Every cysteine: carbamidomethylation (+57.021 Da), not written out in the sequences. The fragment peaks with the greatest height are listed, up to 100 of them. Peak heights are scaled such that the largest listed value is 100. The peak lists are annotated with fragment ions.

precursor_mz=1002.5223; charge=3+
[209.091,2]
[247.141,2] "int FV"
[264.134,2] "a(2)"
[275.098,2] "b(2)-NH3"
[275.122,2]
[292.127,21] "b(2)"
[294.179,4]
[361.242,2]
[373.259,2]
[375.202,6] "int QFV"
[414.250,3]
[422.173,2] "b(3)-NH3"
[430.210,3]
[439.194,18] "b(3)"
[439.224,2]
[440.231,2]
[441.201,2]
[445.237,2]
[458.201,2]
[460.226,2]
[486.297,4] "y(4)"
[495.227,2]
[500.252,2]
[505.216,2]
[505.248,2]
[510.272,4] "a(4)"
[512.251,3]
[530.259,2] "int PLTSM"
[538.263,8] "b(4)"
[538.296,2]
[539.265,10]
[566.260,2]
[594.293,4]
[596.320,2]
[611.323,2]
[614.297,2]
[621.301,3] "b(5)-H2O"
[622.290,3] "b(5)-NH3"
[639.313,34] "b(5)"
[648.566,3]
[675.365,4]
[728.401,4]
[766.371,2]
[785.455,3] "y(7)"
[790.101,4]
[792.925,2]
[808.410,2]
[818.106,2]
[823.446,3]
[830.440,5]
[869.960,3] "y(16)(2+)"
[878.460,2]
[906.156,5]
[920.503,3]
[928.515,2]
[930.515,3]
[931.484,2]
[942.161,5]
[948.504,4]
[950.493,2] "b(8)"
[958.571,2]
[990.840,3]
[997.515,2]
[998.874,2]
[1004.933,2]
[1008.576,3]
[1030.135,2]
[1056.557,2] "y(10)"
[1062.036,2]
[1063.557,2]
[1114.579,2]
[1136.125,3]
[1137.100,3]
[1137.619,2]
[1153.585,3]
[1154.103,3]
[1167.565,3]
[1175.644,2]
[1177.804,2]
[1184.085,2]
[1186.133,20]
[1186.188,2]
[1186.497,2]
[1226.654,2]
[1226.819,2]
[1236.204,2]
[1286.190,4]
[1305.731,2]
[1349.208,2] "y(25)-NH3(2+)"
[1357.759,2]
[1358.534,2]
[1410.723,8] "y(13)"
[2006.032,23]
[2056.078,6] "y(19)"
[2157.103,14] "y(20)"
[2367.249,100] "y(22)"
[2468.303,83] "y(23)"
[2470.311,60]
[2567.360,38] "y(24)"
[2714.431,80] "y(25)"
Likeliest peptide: YQFVTPLTSMVVTKPQEGDVEVANKPK [90%]
Modified residues: none; Chemical formula: C135H217N33O42S; Measured neutral mass: 3004.545 Da; Order taken from the database: Y1-Q2, P6-L7, S9-V11, V12-K14, P15-E17, G18-V20, E21-A23, N24-K27

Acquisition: Digestion protease: trypsin. The measurements were made on timsTOF Pro.